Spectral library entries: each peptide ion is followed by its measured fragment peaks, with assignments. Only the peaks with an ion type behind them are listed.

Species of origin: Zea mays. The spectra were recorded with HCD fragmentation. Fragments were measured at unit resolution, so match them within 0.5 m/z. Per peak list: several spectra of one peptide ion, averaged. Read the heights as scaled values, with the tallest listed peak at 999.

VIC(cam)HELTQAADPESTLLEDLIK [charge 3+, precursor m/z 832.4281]
(1372.79 282) <y12>
(1258.80 529) <y11 isotope>
(1257.76 999) <y11>
(1239.69 424) <b11 isotope>
(1238.66 672) <b11>
(1052.53 301) <b9>
(1032.78 430) <y9 isotope>
(1031.67 777) <y9>
(981.62 333) <b8>
(963.61 245) <b8-H2O>
(944.69 261) <y8>
(843.62 275) <y7>
(752.51 725) <b6>
(730.51 393) <y6>
(639.50 559) <b5>
(629.56 650) <y11 2+>
(617.41 355) <y5>
(510.27 245) <b4>
(491.30 270) <b8 2+>
(488.35 268) <y4>
(427.32 249) <b7 2+>
(213.24 278) <b2>
(185.22 310) <a2>
(147.16 319) <y1>
Assignment confidence: 99%

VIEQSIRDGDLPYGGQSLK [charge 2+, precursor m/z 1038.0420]
(1729.03 129) <b16>
(1486.91 218) <b13>
(1227.73 328) <b11 isotope>
(1226.69 855) <b11>
(1134.73 236) <y11>
(1114.66 284) <b10 isotope>
(1113.67 999) <b10>
(1029.34 403) <precursor-H2O 2+>
(962.72 438) <y9>
(941.63 268) <b8>
(932.39 243) <y17 2+>
(867.84 171) <y16 2+>
(850.61 147) <y8 isotope>
(849.53 499) <y8>
(832.45 132) <y8-NH3>
(653.36 141) <b6-NH3>
(589.36 265) <y6>
(572.33 131) <y6-NH3>
(532.37 209) <y5>
(347.35 293) <y3>
(260.35 156) <y2>
(147.20 254) <y1>
Assignment confidence: 99%